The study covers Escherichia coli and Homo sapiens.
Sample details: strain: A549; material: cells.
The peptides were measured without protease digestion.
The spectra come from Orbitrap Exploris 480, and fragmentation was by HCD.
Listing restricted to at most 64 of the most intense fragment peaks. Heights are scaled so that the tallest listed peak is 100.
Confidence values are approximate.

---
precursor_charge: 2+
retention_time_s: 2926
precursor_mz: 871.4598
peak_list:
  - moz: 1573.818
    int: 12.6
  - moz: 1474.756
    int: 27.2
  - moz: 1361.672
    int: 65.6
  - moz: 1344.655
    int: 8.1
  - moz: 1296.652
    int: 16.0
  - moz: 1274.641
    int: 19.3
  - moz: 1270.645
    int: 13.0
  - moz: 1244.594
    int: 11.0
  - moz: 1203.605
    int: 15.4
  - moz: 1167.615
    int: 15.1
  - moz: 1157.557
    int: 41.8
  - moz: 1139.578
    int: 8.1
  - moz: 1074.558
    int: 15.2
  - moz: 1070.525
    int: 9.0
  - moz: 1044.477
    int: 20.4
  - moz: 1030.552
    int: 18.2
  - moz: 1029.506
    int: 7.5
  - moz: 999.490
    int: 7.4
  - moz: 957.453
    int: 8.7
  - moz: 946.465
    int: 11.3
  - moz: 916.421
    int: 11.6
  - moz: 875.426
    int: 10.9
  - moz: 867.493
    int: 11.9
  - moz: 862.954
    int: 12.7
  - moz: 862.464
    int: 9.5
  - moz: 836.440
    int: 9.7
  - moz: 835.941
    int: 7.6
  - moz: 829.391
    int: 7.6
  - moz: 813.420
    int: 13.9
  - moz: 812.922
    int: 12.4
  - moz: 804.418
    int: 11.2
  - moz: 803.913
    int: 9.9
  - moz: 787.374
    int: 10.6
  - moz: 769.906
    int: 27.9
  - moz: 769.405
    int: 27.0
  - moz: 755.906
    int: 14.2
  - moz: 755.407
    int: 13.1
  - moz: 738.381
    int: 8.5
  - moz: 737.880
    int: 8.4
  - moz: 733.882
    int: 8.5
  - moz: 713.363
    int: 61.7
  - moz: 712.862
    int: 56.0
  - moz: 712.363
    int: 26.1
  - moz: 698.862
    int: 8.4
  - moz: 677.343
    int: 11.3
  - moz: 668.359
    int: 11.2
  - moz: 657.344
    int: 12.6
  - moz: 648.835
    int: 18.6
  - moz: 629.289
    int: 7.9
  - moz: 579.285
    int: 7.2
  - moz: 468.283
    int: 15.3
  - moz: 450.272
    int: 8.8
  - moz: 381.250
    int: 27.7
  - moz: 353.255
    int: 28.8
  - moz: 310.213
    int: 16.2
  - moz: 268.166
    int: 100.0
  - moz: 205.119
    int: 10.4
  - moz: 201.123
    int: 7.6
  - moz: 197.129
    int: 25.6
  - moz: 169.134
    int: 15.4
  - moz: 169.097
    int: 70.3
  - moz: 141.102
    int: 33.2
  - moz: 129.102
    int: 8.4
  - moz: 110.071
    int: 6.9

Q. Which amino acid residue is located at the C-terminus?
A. Residue: valine (V).

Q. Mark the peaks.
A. imm. H at 110.071, a(2) at 141.102, b(2) at 169.097, internal PV-CO at 169.134, internal PV at 197.129, internal IS at 201.123, y(2) at 205.119, b(3) at 268.166, internal PVI at 310.213, a(4) at 353.255, b(4) at 381.250, b(5)-H2O at 450.272, b(5) at 468.283, b(12)++ at 648.835, b(7) at 668.359, y(6) at 712.363, b(13)++ at 712.862, b(13)++ M+1 at 713.363, y(13)++ at 737.880, y(13)++ M+1 at 738.381, b(14)++ at 769.405, b(14)++ M+1 at 769.906, b(15)-H2O++ at 803.913, b(15)-H2O++ M+1 at 804.418, b(15)++ at 812.922, b(15)++ M+1 at 813.420, y(15)++ at 835.941, y(15)++ M+1 at 836.440, prec-NH3++ at 862.954, b(9) at 867.493, y(7) at 875.426, y(8) at 946.465, b(10) at 1030.552, y(9) at 1074.558, b(11) at 1167.615, y(10) at 1203.605, y(11) at 1274.641, b(12) at 1296.652, y(12)-NH3 at 1344.655, y(12) at 1361.672, y(13) at 1474.756, y(14) at 1573.818

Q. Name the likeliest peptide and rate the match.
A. APVISAEKAYHEQLSV (prob. 99%)

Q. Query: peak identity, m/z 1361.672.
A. The peak at m/z 1361.672 belongs to y(12), i.e. the last 12 residues (SAEKAYHEQLSV), charge 1+.